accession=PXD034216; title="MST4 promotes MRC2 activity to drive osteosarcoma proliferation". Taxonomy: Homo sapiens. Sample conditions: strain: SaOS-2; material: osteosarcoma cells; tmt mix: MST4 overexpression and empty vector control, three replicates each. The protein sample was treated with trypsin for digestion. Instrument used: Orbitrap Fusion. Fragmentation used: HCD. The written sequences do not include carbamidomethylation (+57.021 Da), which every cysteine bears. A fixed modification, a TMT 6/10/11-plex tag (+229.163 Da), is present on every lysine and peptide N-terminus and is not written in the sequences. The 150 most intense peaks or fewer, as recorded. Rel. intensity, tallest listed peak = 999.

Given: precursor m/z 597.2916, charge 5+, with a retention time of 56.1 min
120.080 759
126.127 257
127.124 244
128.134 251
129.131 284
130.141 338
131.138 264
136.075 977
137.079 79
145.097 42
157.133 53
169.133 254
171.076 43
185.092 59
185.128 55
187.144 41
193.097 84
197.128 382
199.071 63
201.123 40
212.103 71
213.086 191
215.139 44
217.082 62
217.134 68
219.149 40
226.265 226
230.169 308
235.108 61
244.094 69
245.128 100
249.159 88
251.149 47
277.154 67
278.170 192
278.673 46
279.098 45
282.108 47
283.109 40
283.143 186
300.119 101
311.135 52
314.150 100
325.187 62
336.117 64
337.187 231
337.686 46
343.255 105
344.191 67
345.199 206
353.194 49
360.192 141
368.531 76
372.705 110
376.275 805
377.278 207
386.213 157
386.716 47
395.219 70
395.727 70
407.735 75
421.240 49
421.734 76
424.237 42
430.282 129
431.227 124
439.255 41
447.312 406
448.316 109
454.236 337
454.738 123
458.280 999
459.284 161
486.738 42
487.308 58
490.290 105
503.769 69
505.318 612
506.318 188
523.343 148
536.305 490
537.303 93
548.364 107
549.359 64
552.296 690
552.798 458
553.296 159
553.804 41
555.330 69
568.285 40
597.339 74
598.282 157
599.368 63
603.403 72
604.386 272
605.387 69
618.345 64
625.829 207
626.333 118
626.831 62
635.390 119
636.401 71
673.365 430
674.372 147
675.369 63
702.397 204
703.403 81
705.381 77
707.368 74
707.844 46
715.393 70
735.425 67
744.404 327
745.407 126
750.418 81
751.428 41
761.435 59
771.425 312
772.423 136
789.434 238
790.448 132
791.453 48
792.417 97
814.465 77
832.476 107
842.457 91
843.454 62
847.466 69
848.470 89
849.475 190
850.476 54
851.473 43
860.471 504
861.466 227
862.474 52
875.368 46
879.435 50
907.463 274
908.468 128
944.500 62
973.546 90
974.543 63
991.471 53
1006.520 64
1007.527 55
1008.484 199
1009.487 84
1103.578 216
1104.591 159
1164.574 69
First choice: IM[+15.9949]QSSSEVGYDAMAGDFVNMVEK, probability 99%
Mods: oxidation on M2 | Formula: C122[13C]8H206N28[15N]2O43S3 | Bonds covered: 13 of 22 | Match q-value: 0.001 | Organism: Homo sapiens | Measured neutral mass: 2981.422 Da | Order not shown by the fragments: V8-G9, Y10-V18
Ions assigned:
- 376.275: y1
- 505.318: y2
- 604.386: y3
- 735.425: y4
- 849.475: y5
- 343.255: b1
- 490.290: b2
- 618.345: b3
- 705.381: b4
- 792.417: b5
- 879.435: b6
- 1008.484: b7
- 1164.574: b9
- 487.308: y2-H2O
- 991.471: b7-NH3
- 244.094: int(AGD)
- 336.117: int(GYD)
- 120.080: imm. F
- 136.075: imm. Y
- 230.169: intact tag
- 126.127: tag reporter
- 127.124: tag reporter
- 128.134: tag reporter
- 129.131: tag reporter
- 130.141: tag reporter
- 131.138: tag reporter
- 137.079: imm. Y 13C
- 377.278: y1 13C
- 506.318: y2 13C
- 605.387: y3 13C
- 850.476: y5 13C
- 851.473: y5 13C2
- 1009.487: b7 13C